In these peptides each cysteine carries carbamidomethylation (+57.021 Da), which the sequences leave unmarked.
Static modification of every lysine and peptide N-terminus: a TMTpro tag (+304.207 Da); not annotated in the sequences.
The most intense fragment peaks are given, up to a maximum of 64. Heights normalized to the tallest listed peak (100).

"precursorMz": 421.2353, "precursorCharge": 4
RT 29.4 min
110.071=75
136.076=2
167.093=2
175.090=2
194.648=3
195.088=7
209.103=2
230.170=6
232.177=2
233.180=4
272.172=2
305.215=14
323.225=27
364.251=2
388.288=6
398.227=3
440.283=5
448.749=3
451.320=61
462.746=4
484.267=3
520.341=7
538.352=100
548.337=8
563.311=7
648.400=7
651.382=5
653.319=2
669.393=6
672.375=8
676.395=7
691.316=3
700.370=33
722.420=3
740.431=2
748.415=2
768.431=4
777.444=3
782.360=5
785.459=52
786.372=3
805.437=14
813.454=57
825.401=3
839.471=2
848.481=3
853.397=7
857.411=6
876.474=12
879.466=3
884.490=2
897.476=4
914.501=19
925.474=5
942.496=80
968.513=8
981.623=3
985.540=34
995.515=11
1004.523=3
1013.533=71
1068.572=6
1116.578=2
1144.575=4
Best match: HGSNLEAMSK
Probability: 99%
Formula: C59[13C]14H122N16[15N]4O22S; Calculated mass: 1680.9114 Da; Explained intensity: 76%; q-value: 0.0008; Order taken from the database: H1-N4
Fragment annotation: y1 451.32 | y2 538.35 | y3 669.39 | y4 740.43 | b4 700.37 | b5 813.45 | b6 942.50 | b7 1013.53 | b8 1144.58 | y2-18 520.34 | y3-18 651.38 | y4-18 722.42 | b5-18^2+ 398.23 | b6-17 925.47 | b6-18^2+ 462.75 | b7-18 995.52 | a4 672.38 | a5 785.46 | a6 914.50 | a7 985.54 | a8 1116.58 | immonium H 110.07 | intact tag 305.22

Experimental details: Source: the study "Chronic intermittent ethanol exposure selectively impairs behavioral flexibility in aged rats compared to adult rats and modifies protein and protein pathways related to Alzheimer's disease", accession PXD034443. Taxon: Rattus norvegicus. enzyme=trypsin. Data were collected on Q Exactive HF.